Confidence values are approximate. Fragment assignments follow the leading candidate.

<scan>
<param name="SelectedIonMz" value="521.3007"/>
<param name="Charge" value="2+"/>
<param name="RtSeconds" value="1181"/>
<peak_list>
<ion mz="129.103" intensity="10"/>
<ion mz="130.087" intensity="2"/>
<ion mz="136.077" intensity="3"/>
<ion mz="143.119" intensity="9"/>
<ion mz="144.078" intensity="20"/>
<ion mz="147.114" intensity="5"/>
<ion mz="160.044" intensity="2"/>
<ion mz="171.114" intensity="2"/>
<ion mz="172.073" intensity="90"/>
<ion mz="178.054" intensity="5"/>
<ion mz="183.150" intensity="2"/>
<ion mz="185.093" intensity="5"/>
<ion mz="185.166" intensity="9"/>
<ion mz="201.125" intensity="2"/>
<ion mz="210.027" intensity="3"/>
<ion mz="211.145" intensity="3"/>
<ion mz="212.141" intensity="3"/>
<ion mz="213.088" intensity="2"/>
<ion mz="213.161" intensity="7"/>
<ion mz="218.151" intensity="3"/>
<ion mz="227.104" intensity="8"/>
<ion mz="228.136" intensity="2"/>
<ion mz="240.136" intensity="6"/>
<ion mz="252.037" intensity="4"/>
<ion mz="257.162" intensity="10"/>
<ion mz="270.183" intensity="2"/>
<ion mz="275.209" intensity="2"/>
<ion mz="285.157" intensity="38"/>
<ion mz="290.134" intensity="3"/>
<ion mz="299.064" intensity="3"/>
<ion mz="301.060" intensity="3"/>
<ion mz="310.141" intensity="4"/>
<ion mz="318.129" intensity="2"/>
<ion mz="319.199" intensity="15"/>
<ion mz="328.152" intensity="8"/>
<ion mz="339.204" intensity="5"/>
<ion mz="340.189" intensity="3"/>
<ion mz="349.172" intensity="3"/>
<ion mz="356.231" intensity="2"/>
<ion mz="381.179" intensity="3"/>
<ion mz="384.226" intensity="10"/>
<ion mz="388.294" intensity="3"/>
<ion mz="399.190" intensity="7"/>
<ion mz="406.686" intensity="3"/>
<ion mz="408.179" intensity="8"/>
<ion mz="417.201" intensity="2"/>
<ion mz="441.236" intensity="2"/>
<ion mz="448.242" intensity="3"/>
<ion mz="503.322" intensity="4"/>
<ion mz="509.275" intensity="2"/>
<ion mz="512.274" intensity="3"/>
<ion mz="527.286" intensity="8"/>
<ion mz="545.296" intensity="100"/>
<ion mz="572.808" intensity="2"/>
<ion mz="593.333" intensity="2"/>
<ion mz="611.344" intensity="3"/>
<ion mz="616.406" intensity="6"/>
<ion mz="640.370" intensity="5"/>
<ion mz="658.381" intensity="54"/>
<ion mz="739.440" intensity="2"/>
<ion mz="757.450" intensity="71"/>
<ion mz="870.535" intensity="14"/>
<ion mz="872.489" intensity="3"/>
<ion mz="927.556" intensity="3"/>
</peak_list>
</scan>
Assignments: y1-H2O+ 129.10 | y1-NH3+ 130.09 | int GI-CO 143.12 | a2+ 144.08 | y1+ 147.11 | int GI 171.11 | b2+ 172.07 | int LP-CO 183.15 | int IV-CO 185.17 | y2-NH3+ 201.13 | int LP 211.15 | int IV 213.16 | y2+ 218.15 | int PE 227.10 | a3+ 257.16 | int GIV 270.18 | b3+ 285.16 | int PET-H2O 310.14 | y3+ 319.20 | int PET 328.15 | int LPE 340.19 | a4+ 356.23 | b4+ 384.23 | int PETA 399.19 | int LPET 441.24 | y4+ 448.24 | y5-H2O+ 527.29 | y5+ 545.30 | y6-H2O+ 640.37 | y6+ 658.38 | y7-H2O+ 739.44 | y7+ 757.45 | y8+ 870.54 | y9+ 927.56
Peptide call: (+57.02)-GGIVLPETAK, probable, 90%
Monoisotopic mass: 1040.5866 Da; Matched intensity: 84%; Bond coverage: 9 of 9; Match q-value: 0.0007; Protein match: Co-chaperonin GroES (groES, Q1PY42); Species: Kuenenia stuttgartiensis; Precursor neutral mass: 1040.587 Da

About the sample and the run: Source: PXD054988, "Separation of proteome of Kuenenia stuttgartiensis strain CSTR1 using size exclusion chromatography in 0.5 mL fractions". Derived from Candidatus Kuenenia stuttgartensis. Recorded for this sample: run type: fraction series; strain: CSTR1; material: cell extract; extract: size exclusion fraction F17 (0.5 mL); fraction: F17. Cleavage enzyme: trypsin. MS/MS on Orbitrap Fusion, fragmentation by HCD.